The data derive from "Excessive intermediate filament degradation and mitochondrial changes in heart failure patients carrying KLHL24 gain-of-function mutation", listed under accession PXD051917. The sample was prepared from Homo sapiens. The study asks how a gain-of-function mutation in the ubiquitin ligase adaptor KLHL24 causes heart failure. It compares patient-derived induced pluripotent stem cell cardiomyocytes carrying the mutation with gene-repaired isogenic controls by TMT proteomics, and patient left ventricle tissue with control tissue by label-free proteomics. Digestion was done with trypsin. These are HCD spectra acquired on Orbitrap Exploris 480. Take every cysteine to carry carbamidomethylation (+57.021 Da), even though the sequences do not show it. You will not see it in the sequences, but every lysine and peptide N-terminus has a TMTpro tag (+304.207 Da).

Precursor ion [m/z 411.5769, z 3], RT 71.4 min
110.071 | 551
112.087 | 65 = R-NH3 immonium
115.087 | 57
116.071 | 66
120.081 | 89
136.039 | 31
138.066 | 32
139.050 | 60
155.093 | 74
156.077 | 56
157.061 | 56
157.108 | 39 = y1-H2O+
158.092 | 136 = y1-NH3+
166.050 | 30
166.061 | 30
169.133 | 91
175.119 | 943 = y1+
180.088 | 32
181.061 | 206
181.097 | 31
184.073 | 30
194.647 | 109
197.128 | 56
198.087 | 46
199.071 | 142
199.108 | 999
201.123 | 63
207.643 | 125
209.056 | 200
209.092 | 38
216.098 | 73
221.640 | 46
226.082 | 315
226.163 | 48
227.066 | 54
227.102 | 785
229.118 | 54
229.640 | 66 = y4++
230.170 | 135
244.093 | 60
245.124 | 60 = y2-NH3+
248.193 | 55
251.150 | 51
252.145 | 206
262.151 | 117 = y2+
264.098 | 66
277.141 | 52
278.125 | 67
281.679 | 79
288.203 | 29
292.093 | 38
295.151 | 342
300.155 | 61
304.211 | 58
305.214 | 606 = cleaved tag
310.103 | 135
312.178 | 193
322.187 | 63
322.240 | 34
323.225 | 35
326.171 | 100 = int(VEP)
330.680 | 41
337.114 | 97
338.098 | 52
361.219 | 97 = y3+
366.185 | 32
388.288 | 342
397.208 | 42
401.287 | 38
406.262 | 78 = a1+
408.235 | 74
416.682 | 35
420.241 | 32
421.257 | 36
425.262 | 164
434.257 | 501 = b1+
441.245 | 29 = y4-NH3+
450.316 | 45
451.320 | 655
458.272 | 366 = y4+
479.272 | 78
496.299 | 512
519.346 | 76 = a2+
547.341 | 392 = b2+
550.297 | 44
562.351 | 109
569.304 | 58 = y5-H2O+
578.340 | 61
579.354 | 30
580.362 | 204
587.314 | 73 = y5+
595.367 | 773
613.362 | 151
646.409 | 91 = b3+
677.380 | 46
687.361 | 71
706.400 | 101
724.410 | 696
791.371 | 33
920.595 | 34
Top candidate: ELVEPVSR - 0.99
Molecular formula: C48[13C]7H94N12[15N]2O17
Calculated monoisotopic mass: 1231.7097 Da
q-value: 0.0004
Stretches of unproven order: none